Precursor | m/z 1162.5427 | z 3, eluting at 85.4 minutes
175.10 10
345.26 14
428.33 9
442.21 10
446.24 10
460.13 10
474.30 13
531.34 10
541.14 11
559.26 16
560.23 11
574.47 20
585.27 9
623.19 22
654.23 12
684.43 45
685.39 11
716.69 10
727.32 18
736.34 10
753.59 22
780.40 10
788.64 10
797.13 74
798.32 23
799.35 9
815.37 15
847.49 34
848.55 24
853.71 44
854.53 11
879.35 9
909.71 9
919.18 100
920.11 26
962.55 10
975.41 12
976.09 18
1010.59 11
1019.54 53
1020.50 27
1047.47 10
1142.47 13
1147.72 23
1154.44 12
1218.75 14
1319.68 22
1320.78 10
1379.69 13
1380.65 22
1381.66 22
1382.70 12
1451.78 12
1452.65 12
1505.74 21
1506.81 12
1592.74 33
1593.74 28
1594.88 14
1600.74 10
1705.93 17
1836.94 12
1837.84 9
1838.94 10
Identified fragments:
175.10 y1
345.26 y3
442.21 b5-H2O
460.13 b5
474.30 y4
559.26 b6
574.47 y10++
684.43 y6
685.39 y6 isotope
727.32 b8-NH3
753.59 y14++
797.13 y15++
815.37 b9
847.49 y7
848.55 y7 isotope
853.71 y16++
919.18 y17++
962.55 y8
975.41 y18++
1010.59 b21-H2O++ or b11-NH3
1019.54 y9
1020.50 y9 isotope
1142.47 b12
1147.72 y10
1218.75 y11
1319.68 y12
1320.78 y12 isotope
1505.74 y14
1592.74 y15
1593.74 y15 isotope
1705.93 y16
1836.94 y17
1837.84 y17 isotope
Leading candidate: AEGSDVANAVLDGADC[Trioxidation]IMLSGETAKGDYPLEAVR
Conf.: 85%
Next best: none
Modifications: trioxidation on C16
Precursor error: +2.5 ppm
Matched intensity: 67%
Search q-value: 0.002
Source protein: Pyruvate kinase PKM (PKM, P14618)
Position in protein: 343-376
Residues the ladder does not order: A1-D5, A7-A9, V10-D12, G13-C16, G21-E22, P29-L30, A32-V33

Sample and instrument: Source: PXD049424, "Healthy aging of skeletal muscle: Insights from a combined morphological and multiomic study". The origin of the sample is Homo sapiens. The sample: material: skeletal muscle biopsy; clinical group: healthy (no neuromuscular disorder); extract: whole tissue protein lysate, tryptic digest. Protein digestion was performed with trypsin. Acquisition details: instrument Orbitrap Fusion Lumos, fragmentation HCD. MS2 resolution: low (0.5 m/z tolerance).